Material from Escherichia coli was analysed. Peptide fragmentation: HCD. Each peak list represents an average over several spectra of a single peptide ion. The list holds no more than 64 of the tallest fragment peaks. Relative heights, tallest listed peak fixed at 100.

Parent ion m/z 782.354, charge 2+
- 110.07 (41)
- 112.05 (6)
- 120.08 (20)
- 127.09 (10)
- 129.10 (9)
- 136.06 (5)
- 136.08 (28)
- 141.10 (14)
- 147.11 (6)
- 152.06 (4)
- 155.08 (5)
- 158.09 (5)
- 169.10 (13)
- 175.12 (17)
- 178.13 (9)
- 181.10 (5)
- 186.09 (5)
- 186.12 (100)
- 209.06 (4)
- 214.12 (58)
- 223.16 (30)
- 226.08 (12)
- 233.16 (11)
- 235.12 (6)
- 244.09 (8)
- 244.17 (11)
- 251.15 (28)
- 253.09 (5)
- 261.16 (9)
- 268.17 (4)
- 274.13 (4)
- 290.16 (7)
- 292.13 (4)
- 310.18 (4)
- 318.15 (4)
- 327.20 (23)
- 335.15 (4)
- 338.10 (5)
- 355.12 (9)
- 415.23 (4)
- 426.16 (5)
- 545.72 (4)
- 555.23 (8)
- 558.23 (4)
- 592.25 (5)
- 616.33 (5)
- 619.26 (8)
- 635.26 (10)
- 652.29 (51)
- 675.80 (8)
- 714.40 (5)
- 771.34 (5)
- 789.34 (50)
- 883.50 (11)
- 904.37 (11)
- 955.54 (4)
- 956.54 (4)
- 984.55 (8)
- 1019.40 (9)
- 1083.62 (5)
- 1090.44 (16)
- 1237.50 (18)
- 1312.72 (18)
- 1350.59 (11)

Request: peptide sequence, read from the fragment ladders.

Neutral precursor mass: 1562.693 Da, from m/z 782.354 at charge 2+.

Stepping through the y ions from the C-terminus, beginning from water plus a proton (19.018):
y1 175.12: +156.10 = R
y? 335.15: +160.03 = a mass that would fit C + G
y? 555.23: +220.08 = a mass that would fit G + Y
y? 652.29: +97.06 = P
y? 789.34: +137.05 = H
y? 904.37: +115.03 = D
y? 1019.40: +115.03 = D
y? 1090.44: +71.04 = A
y? 1237.50: +147.06 = F
y? 1350.59: +113.09 = L/I
Last y -> MH+ (whole peptide): 213.11 = a mass that would fit G + R, or N + V

b ladder, starting at 1.007 for a proton, read from the N-terminus:
b2 214.12: +213.11 = a mass that would fit G + R, or N + V
b3 327.20: +113.08 = L/I

Sequence with mass gaps: {213.11}LFADDHP{220.08}{160.03}R. I and L are not distinguished.

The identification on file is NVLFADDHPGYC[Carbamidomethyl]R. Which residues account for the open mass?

NV weighs 213.111, for the gap of 213.11.
GY weighs 220.085, for the gap of 220.08.
C[Carbamidomethyl] weighs 160.031, for the gap of 160.03.
The whole peptide comes to 1562.694 Da, against 1562.693 measured.

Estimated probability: 99%
Fragment matches: 110.07 [immonium H] | 120.08 [immonium F] | 127.09 [internal-PG-CO] | 136.08 [immonium Y] | 155.08 [internal-PG] | 158.09 [y1-NH3] | 175.12 [y1] | 186.12 [a2] | 214.12 [b2] | 233.16 [internal-LF-CO] | 235.12 [internal-HP] | 253.09 [internal-DH] | 261.16 [internal-LF] | 310.18 [b3-NH3] | 318.15 [internal-PGY] | 327.20 [b3] | 335.15 [y2] | 545.72 [y9^2+] | 555.23 [y4] | 619.26 [y10^2+] | 635.26 [y5-NH3] | 652.29 [y5] | 675.80 [y11^2+] | 789.34 [y6] | 904.37 [y7] | 1019.40 [y8] | 1090.44 [y9] | 1237.50 [y10] | 1350.59 [y11]